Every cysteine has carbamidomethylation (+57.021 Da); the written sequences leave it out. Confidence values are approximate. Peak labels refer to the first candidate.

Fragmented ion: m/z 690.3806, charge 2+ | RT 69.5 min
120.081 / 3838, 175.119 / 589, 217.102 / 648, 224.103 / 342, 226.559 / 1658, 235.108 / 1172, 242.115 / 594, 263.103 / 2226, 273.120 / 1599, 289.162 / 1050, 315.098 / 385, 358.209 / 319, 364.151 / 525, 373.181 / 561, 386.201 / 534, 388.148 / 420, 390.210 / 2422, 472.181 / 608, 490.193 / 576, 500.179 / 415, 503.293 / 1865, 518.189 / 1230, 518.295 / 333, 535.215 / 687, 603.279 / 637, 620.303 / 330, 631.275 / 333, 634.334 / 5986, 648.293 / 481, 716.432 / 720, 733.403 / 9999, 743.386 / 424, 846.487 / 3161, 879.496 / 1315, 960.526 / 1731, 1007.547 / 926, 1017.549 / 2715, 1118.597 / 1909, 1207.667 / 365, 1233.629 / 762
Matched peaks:
m/z 175.119: y1
m/z 242.115: b3-H2O
m/z 518.295: y4
m/z 716.432: y6
m/z 879.496: y7
m/z 1007.547: y8
m/z 1207.667: y10
Peptide call: ATSLQYVVTELR
Chance of being right: 90%
Mods: none; Error: +0.7 ppm; Cleavages seen: 6 of 11; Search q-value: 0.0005

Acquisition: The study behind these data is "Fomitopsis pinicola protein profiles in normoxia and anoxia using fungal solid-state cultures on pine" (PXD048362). The sample material stems from Fomitopsis pinicola. Protease: trypsin. MS/MS acquired on Orbitrap Exploris 480.